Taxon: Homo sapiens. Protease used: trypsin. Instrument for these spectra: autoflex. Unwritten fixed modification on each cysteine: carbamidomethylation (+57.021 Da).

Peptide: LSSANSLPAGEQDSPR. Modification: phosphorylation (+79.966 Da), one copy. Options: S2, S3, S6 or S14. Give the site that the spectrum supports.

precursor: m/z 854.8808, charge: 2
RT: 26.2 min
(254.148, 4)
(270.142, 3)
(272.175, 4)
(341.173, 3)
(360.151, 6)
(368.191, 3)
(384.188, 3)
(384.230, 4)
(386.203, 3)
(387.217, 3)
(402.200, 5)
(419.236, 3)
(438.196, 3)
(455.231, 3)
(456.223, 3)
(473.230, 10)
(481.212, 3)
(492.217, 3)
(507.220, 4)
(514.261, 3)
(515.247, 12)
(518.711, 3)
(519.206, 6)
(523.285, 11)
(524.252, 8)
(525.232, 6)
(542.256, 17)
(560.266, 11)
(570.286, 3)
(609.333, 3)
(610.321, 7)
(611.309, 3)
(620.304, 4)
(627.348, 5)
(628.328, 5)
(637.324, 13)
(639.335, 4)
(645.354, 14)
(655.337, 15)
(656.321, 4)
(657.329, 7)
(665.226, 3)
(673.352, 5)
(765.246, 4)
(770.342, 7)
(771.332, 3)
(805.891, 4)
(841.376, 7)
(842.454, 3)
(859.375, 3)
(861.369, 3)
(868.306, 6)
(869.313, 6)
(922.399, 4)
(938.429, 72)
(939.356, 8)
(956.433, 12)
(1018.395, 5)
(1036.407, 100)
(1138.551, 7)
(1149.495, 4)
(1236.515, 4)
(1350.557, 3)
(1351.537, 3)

The site turns out to be S14: LSSANSLPAGEQDS[Phospho]PR. Modification at S14 explains b6 at 560.266, y8 at 939.356 and y9 at 1036.407; modification at S6 does not. When tested against b5 at 473.230, b6 at 560.266 and y9 at 1036.407, the placement at S14 holds and the placement at S3 does not. On the basis of b5 at 473.230, b6 at 560.266 and y9 at 1036.407, the site that fits is S14, not S2.

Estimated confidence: 0.99
Peak assignments: 270.142 is b3-H2O, 272.175 is y2, 360.151 is int SSAN, 386.203 is int ANSL, 455.231 is b5-H2O, 456.223 is y4-H3PO4, 473.230 is b5, 518.711 is y9++, 542.256 is b6-H2O, 560.266 is b6, 645.354 is a7, 655.337 is b7-H2O, 656.321 is b7-NH3, 665.226 is y5-NH3, 673.352 is b7, 770.342 is y7-H3PO4, 805.891 is prec-H3PO4++, 841.376 is y8-H3PO4, 868.306 is y7, 869.313 is y7 isotope, 938.429 is y9-H3PO4, 939.356 is y8, 1018.395 is y9-H2O, 1036.407 is y9, 1138.551 is b12-NH3, 1149.495 is y10, 1236.515 is y11, 1350.557 is y12